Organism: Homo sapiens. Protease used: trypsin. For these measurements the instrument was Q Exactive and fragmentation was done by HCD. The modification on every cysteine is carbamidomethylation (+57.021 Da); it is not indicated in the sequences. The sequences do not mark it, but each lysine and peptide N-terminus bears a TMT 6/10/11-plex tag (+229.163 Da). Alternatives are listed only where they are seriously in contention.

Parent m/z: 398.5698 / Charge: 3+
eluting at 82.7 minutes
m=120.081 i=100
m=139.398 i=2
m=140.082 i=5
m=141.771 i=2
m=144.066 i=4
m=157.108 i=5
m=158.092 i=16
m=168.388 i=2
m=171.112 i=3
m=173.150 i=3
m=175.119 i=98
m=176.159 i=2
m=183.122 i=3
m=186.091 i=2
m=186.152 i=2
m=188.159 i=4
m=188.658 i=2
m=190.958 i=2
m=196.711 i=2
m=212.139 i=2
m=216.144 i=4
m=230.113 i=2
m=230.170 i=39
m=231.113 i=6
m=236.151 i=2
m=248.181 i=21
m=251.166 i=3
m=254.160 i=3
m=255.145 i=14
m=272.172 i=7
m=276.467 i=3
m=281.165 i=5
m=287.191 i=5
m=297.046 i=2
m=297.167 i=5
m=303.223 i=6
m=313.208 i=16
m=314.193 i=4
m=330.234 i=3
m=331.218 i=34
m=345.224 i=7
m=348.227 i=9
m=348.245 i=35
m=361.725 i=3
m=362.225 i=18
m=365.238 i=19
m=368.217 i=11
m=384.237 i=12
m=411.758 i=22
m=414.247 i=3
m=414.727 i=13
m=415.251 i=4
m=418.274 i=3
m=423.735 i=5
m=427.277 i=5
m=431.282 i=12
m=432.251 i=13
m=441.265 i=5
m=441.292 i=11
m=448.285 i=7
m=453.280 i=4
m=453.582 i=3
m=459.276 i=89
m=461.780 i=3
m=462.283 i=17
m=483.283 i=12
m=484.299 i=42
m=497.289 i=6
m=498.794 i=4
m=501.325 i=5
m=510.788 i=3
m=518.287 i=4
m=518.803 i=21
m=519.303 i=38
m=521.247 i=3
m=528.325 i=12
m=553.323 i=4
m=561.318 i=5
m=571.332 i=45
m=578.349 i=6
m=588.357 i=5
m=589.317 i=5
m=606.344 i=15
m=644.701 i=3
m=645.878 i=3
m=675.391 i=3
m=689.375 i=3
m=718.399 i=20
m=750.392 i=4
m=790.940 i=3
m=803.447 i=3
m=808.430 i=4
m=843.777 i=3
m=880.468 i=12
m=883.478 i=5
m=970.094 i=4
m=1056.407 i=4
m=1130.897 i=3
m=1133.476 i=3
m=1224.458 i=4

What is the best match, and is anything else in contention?
1) TQFSGLRR [confident]

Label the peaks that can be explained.
y1 at 175.119, y4 at 501.325, y4(2+) at 251.166, y5 at 588.357, y6(2+) at 368.217, b1 at 331.218, b2 at 459.276, b3 at 606.344, b5 at 750.392, y1-18 at 157.108, y1-17 at 158.092, y2-18 at 313.208, y2-17 at 314.193, y3-17 at 427.277, y4-17 at 484.299, y5-17 at 571.332, y6-17 at 718.399, y7-17(2+) at 423.735, b2-18 at 441.265, b3-17 at 589.317, a1 at 303.223, a2 at 431.282, a3 at 578.349, int GL at 171.112, int SGLR at 414.247, imm(F) at 120.081, cleaved tag at 230.170

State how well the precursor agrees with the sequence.
The error is -0.3 ppm, given a calculated m/z of 398.5699.

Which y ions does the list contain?
y1, y4, y5 and y6.

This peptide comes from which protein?
Lysosomal alpha-mannosidase (MAN2B1, O00754), residues 887 to 894.